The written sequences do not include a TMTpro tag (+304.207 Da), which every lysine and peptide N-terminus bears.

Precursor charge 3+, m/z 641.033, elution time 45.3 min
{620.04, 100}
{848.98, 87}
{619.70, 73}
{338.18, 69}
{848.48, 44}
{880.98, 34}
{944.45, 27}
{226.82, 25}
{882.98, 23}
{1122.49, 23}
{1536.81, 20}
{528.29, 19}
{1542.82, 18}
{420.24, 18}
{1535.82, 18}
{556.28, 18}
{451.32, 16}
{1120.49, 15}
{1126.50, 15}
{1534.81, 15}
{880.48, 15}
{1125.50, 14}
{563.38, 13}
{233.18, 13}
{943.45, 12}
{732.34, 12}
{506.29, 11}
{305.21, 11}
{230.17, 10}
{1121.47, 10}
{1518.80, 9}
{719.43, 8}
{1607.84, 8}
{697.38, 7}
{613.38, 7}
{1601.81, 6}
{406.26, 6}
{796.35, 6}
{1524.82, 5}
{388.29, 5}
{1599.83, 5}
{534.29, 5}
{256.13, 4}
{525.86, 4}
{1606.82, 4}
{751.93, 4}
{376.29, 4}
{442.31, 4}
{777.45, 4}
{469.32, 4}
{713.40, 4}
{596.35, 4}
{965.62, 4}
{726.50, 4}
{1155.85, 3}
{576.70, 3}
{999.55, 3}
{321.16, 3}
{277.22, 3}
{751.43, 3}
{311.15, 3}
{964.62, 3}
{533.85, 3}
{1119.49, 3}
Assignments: 305.21 -> tag ion, 420.24 -> b1, 442.31 -> y2^2+, 451.32 -> y1, 506.29 -> a2, 534.29 -> b2, 563.38 -> y4^2+, 619.70 -> precursor-CH4SO^3+, 620.04 -> precursor-CH4SO^3+ iso1, 719.43 -> y7-CH4SO^2+, 732.34 -> b4-CH4SO, 751.43 -> y7^2+, 751.93 -> y7^2+ iso1, 796.35 -> b4
Peptide matches:
- DNM[+15.9949]DELKK | probable
Molecular formula: C64[13C]21H144N14[15N]6O26S; Monoisotopic mass: 1920.0808 Da; Explained intensity: 30%; Cleavages seen: 5 of 7; Observed mass: 1920.077 Da

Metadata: Protease used: trypsin. Data were collected on Orbitrap Fusion Lumos.